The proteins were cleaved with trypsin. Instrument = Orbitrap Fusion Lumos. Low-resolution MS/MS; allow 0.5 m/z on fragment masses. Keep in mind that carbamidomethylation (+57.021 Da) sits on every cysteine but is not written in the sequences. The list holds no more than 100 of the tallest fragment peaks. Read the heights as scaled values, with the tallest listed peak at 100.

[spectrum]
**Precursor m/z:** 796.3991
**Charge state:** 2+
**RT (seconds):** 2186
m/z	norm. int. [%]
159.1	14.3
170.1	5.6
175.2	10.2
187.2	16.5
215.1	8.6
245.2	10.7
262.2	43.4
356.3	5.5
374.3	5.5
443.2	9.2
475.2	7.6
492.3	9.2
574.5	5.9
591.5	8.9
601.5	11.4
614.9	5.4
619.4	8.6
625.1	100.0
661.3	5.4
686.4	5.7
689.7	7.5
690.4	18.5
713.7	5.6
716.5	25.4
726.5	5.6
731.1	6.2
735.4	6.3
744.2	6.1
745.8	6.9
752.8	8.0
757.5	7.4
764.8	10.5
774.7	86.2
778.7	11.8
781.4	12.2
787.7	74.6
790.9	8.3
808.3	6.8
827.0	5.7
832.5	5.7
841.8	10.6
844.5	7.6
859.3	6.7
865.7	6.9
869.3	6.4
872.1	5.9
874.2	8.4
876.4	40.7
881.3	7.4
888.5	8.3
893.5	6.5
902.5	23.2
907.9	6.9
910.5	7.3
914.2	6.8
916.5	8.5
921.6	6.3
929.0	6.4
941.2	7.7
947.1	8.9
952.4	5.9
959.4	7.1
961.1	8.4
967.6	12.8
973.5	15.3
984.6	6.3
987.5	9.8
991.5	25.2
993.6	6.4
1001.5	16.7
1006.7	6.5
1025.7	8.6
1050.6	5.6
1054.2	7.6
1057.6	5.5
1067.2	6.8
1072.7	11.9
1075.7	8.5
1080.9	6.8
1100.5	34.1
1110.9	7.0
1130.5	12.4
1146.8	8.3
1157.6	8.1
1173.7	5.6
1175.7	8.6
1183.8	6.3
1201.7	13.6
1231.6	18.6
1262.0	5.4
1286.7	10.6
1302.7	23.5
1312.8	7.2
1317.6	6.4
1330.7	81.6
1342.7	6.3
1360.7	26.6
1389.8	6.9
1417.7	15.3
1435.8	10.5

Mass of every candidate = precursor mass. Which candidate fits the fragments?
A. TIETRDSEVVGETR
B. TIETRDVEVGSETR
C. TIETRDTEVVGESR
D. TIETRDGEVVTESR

(D)
Matching b and y ions: 12 for A, 13 for B, 14 for C and 20 for D.

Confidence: almost certain
What each peak is: {"y1": 175.2, "a2": 187.2, "b2": 215.1, "y2-NH3": 245.2, "y2": 262.2, "y3-NH3": 374.3, "y4-NH3": 475.2, "y4": 492.3, "b5 or b11^2": 601.5, "y11^2": 625.1, "y6": 690.4, "b6": 716.5, "precursor-H2O^2": 787.7, "y8": 876.4, "b8": 902.5, "y9-H2O": 973.5, "b9-NH3": 984.6, "y9": 991.5, "b9": 1001.5, "b10": 1100.5, "a11": 1173.7, "b11": 1201.7, "y11-NH3": 1231.6, "a12": 1302.7, "b12-H2O": 1312.8, "b12": 1330.7, "y12-NH3": 1360.7, "a13": 1389.8, "b13": 1417.7}